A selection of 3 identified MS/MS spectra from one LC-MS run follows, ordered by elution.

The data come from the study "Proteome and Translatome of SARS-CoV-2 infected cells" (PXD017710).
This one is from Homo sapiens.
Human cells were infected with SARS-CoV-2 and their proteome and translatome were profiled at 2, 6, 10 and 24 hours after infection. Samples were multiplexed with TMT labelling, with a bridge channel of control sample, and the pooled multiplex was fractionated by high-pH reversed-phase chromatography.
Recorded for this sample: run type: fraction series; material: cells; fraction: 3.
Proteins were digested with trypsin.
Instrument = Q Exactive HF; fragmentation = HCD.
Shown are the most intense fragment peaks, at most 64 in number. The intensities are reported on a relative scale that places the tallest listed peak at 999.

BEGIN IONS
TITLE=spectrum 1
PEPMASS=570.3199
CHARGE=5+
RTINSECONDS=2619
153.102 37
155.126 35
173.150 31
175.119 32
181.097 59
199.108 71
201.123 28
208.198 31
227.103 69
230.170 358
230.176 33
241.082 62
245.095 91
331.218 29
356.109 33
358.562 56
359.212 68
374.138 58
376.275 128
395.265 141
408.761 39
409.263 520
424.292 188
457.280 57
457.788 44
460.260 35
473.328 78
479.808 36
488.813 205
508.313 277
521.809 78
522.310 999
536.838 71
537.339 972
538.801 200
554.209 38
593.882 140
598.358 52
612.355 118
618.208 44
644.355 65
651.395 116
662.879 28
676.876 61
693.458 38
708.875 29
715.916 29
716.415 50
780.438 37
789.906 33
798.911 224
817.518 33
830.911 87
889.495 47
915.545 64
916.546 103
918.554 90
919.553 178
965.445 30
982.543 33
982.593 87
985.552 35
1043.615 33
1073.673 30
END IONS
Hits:
#1 [+229.1629]-ETK[+229.1629]PEPM[+15.9949]EEDLPENK[+229.1629]K[+229.1629] with an M+1 precursor, confident, 98%
Modifications: a TMT 6/10/11-plex tag on the N-terminus, a TMT 6/10/11-plex tag on K3, oxidation on M7, a TMT 6/10/11-plex tag on K15 and a TMT 6/10/11-plex tag on K16 | Elemental formula: C113[13C]16H212N24[15N]4O40S | Calculated monoisotopic mass: 2845.5555 Da | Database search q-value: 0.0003 | From protein: Stress-induced-phosphoprotein 1 (STIP1, P31948) | Protein positions: 208-223
Marked peaks: y1 376.275 | y3++ 424.292 | y4++ 488.813 | y5 1073.673 | y5++ 537.339 | y5+++ 358.562 | y6++ 593.882 | y7++ 651.395 | y8++ 715.916 | y9++ 780.438 | b1 359.212 | b2 460.260 | b3 817.518 | b3++ 409.263 | b4++ 457.788 | b5 1043.615 | b5++ 522.310 | b7++ 644.355 | b8++ 708.875 | b10++ 830.911 | y4-H2O++ 479.808 | a1 331.218 | internal PE-CO 199.108 | internal PE 227.103 | internal PM[+15.9949] 245.095 | internal EPM[+15.9949] 374.138 | internal PM[+15.9949]EED 618.208 | cleaved tag 230.170 | y8++ M+1 716.415

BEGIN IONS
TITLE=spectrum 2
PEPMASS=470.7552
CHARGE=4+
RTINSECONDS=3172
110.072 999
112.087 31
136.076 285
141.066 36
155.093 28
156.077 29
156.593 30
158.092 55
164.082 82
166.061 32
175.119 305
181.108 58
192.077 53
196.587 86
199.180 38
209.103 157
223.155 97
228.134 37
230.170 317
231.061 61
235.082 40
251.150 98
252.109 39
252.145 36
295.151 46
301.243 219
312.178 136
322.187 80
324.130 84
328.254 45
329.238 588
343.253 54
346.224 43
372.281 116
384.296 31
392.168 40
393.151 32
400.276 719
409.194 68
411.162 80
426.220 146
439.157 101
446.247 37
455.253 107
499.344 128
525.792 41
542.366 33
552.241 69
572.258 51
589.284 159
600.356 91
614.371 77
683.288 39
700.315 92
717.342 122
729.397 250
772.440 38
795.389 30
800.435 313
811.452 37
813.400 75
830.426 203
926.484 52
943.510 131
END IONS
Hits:
#1 [+229.1629]-VAVN[+0.9840]DAHLLQYNHR, confident, 99%
Modifications: a TMT 6/10/11-plex tag on the N-terminus and deamidation on N4 | Elemental formula: C80[13C]4H131N24[15N]O24 | Calculated monoisotopic mass: 1878.9903 Da | Precursor mass error: +0.7 ppm | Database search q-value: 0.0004 | From protein: Galectin-3 (LGALS3, P17931) | Protein positions: 211-224
Marked peaks: y1 175.119 | y2 312.178 | y2++ 156.593 | y3 426.220 | y4 589.284 | y5 717.342 | y6 830.426 | y7 943.510 | b1 329.238 | b2 400.276 | b3 499.344 | b4 614.371 | b5 729.397 | b6 800.435 | b8++ 525.792 | y1-NH3 158.092 | y3-NH3 409.194 | y4-NH3 572.258 | y5-NH3 700.315 | y6-NH3 813.400 | y7-NH3 926.484 | a1 301.243 | a2 372.281 | a6 772.440 | internal AH-CO 181.108 | internal AH 209.103 | internal HL-CO 223.155 | internal N[+0.9840]D 231.061 | internal HL 251.150 | internal NH 252.109 | internal AHL 322.187 | internal DAH 324.130 | internal N[+0.9840]DAH 439.157 | H immonium 110.072 | R-NH3 immonium 112.087 | Y immonium 136.076 | cleaved tag 230.170

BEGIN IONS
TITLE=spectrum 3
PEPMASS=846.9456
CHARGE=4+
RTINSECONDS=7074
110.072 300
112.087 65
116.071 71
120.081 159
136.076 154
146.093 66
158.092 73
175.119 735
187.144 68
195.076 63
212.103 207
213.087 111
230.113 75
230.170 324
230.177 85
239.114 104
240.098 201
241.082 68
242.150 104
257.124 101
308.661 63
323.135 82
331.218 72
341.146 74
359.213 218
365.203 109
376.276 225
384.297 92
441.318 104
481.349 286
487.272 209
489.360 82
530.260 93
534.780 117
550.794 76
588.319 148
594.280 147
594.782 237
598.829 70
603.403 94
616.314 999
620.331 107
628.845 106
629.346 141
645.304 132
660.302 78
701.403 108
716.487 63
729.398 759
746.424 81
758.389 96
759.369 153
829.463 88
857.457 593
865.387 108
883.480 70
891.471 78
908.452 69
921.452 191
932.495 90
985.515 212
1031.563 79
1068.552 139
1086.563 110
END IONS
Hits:
#1 [+229.1629]-EQELQQTLQQEQSVLDQLRGEAEAARR with an M+2 precursor, probable, 90%
Modifications: a TMT 6/10/11-plex tag on the N-terminus | Elemental formula: C137[13C]4H237N44[15N]O51 | Calculated monoisotopic mass: 3381.7440 Da | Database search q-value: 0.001 | From protein: Plectin (PLEC, Q15149) | Protein positions: 2199-2225
Marked peaks: y1 175.119 | y2 331.218 | y11++ 628.845 | b1 359.213 | b2 487.272 | b3 616.314 | b4 729.398 | b5 857.457 | b6 985.515 | b7 1086.563 | y1-NH3 158.092 | y11-NH3++ 620.331 | y16-NH3++ 891.471 | b7-H2O 1068.552 | a3 588.319 | a4 701.403 | a5 829.463 | internal QT-H2O 212.103 | internal QT 230.113 | internal LQ 242.150 | internal QQ 257.124 | R-NH3 immonium 112.087 | cleaved tag 230.170 | y11++ M+1 629.346